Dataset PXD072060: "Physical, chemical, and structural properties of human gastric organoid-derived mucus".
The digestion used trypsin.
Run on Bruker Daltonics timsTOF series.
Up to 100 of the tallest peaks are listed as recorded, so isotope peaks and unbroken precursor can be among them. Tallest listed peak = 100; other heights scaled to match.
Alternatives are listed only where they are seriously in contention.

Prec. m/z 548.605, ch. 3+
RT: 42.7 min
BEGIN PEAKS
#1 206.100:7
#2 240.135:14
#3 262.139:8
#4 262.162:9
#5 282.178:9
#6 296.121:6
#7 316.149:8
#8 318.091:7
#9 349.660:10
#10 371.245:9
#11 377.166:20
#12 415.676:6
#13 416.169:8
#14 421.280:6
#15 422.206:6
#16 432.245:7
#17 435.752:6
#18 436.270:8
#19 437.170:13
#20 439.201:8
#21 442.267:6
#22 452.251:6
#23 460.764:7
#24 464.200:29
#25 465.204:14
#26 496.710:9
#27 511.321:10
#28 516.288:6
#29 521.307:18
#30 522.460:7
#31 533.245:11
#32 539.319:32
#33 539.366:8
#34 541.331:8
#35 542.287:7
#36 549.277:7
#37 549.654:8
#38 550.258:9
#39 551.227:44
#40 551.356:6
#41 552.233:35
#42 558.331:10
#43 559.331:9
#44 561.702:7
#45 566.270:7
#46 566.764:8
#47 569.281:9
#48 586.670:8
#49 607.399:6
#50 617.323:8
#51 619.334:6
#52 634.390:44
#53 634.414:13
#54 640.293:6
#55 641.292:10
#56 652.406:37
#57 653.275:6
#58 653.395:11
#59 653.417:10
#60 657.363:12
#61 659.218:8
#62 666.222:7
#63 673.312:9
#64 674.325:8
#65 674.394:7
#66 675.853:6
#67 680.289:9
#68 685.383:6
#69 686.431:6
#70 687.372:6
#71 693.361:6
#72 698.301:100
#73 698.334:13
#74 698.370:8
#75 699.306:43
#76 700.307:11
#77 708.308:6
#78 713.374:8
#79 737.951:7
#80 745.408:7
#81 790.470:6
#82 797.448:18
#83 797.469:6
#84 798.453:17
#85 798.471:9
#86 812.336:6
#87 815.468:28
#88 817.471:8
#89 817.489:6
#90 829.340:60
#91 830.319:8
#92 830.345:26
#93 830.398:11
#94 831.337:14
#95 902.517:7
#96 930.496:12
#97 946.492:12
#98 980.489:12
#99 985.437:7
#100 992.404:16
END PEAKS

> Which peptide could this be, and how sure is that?
EKPLALYMFSSN[Deamidated]DK
Estimated probability: 0.98
Could also be: none in contention

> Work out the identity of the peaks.
y2 = 262.139 | y3 = 377.166 | y4 = 464.200 | y5 = 551.227 | y6 = 698.301 | y6++ = 349.660 | y7 = 829.340 | y8 = 992.404 | y8++ = 496.710 | b5 = 539.319 | b6 = 652.406 | b7 = 815.468 | b8 = 946.492 | y6-H2O = 680.289 | b2-H2O = 240.135 | b5-H2O = 521.307 | b6-H2O = 634.390 | b7-H2O = 797.448 | a5 = 511.321 | int SN[Deamidated]D = 318.091 | int FSSN[Deamidated] = 437.170 | int PLALY = 558.331 | y4 isotope = 465.204 | y6 isotope = 699.306 | y6 2nd isotope = 700.307 | b7-H2O isotope = 798.453 | y7 isotope = 830.345

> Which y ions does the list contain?
y2, y3, y4, y5, y6, y7 and y8.